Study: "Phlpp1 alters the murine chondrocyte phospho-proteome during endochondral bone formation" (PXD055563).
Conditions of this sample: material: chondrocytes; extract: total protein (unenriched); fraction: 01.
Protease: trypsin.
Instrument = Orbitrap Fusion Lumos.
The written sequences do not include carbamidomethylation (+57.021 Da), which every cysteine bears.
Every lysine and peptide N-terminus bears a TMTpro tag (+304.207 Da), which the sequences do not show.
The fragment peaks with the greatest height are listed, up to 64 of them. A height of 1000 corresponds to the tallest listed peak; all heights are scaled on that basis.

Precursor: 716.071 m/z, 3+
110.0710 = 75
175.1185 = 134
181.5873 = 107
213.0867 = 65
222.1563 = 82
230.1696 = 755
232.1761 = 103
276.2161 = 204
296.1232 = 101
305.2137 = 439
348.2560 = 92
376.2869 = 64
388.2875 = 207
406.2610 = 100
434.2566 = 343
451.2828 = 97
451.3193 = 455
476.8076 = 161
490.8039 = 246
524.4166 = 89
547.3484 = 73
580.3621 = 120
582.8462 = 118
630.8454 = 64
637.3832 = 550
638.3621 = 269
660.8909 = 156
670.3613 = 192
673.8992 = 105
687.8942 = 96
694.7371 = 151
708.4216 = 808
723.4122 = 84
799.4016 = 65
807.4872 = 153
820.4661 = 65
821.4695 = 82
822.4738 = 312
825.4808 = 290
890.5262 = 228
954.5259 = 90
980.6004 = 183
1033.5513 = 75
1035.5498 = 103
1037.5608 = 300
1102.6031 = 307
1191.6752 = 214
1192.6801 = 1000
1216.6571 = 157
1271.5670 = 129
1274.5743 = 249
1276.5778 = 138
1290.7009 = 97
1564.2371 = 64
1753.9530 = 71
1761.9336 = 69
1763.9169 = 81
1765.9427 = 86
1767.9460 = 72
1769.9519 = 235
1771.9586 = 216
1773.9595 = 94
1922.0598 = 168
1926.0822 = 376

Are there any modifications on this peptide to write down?
Yes (oxidation on M6).

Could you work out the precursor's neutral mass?
First m/z − 1.00728, then × 3: 2145.191 Da.

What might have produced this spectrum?
EKNPDM(+15.99)VAGEK
Probability: 99%

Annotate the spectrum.
305.2137,intact tag
406.2610,a1+
434.2566,b1+
451.3193,y1+
490.8039,b3++
580.3621,y2+
637.3832,y3+
670.3613,b6++
694.7371,precursor-CH4SO+++
708.4216,y4+
807.4872,y5+
890.5262,y6-CH4SO+
954.5259,y6+
980.6004,b3+
1102.6031,y8-CH4SO+
1192.6801,b5+